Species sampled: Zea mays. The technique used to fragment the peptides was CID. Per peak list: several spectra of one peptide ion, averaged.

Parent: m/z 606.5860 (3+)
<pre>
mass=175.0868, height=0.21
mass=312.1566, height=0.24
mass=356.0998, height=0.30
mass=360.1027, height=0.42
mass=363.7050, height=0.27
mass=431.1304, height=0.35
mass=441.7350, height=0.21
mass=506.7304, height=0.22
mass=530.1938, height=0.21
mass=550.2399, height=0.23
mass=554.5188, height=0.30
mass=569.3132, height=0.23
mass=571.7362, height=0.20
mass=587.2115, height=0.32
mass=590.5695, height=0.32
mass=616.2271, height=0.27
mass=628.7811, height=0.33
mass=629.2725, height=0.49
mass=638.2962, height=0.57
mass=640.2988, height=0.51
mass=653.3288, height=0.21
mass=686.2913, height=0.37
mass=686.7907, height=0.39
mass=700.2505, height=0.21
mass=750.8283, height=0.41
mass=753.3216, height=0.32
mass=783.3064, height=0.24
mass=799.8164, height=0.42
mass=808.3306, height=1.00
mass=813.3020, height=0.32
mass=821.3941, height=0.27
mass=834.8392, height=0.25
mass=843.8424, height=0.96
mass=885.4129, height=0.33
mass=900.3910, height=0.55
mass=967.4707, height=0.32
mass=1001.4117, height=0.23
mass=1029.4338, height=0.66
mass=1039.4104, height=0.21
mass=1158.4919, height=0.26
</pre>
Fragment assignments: y4 at 638.30, y5 +D at 753.32, y6 +F at 900.39, y7 +E at 1029.43, y9²⁺ +VQ at 628.78, y10²⁺ +D at 686.29, y11²⁺ +E at 750.83, y12²⁺ +D at 808.33, y13²⁺ +A at 843.84, y12-NH3²⁺ at 799.82, y13-H2O²⁺ at 834.84, b13-H2O²⁺ at 813.30, a2 at 175.09, int(DED) at 360.10, int(ADED) at 431.13, y9²⁺ iso1 at 629.27, y10²⁺ iso1 at 686.79
Putative peptide: MADEDVQEFDHYYR
Reliability: 0.99
Molecular formula: C79H108N20O28S
Calculated mass: 1816.7363 Da